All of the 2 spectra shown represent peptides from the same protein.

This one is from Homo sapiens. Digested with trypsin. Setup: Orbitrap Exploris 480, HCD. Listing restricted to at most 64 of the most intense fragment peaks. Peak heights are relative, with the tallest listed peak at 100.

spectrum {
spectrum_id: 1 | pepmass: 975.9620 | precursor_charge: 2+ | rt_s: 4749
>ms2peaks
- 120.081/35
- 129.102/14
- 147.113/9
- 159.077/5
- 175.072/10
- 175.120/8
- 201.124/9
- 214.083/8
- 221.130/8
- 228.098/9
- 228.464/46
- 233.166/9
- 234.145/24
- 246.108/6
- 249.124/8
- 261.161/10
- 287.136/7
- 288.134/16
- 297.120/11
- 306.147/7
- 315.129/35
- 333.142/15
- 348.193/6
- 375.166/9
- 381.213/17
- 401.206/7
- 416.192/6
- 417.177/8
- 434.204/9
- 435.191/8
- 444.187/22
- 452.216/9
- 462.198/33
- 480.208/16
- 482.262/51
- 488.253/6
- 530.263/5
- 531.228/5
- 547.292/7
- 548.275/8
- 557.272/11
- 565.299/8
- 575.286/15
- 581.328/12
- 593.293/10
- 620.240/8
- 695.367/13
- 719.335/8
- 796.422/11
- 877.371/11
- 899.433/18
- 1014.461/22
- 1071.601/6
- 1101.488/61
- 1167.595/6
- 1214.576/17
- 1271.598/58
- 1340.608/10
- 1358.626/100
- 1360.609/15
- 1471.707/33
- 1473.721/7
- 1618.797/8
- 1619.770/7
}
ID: SSGTFLSGLSDCTNVTFSK - firm
Assignments: 147.113 [y1], 234.145 [y2], 381.213 [y3], 482.262 [y4], 581.328 [y5], 695.367 [y6], 796.422 [y7], 899.433 [y8], 1014.461 [y9], 1101.488 [y10], 1214.576 [y11], 1271.598 [y12], 1358.626 [y13], 1471.707 [y14], 1618.797 [y15], 175.072 [b2], 333.142 [b4], 480.208 [b5], 593.293 [b6], 129.102 [y1-H2O], 1340.608 [y13-H2O], 214.083 [b3-H2O], 315.129 [b4-H2O], 462.198 [b5-H2O], 575.286 [b6-H2O], 719.335 [b8-H2O], 452.216 [a5], 565.299 [a6], 159.077 [internal-GT], 201.124 [internal-LS], 221.130 [internal-TF-CO], 228.098 [internal-SGT-H2O], 233.166 [internal-FL-CO], 246.108 [internal-SGT], 249.124 [internal-TF], 261.161 [internal-FL], 288.134 [internal-GTF-H2O], 306.147 [internal-GTF], 348.193 [internal-FLS], 120.081 [imm. F]

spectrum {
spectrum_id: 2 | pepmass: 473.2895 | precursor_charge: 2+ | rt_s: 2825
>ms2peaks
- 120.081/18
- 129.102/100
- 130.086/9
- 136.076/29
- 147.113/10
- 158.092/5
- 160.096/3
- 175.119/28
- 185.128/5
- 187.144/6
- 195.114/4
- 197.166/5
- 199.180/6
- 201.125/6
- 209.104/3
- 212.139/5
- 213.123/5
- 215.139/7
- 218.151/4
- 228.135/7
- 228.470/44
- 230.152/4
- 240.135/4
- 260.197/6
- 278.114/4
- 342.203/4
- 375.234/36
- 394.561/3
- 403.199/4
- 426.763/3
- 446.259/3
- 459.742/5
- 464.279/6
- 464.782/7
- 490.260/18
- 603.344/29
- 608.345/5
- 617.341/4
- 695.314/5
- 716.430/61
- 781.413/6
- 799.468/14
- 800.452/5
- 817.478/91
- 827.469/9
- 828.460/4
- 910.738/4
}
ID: KTLLDSLR - firm
Assignments: 175.119 [y1], 375.234 [y3], 490.260 [y4], 603.344 [y5], 716.430 [y6], 817.478 [y7], 230.152 [b2], 158.092 [y1-NH3], 799.468 [y7-H2O], 800.452 [y7-NH3], 212.139 [b2-H2O], 213.123 [b2-NH3], 464.279 [prec-H2O++], 464.782 [prec-NH3++], 187.144 [internal-TL-CO], 201.125 [internal-SL], 215.139 [internal-TL], 342.203 [internal-LLD]

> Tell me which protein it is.
RRP12-like protein (RRP12, Q5JTH9).

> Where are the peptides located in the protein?
SSGTFLSGLSDCTNVTFSK (91-109), KTLLDSLR (819-826).

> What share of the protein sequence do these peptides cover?
Of 1297 residues, they cover 27 (2%).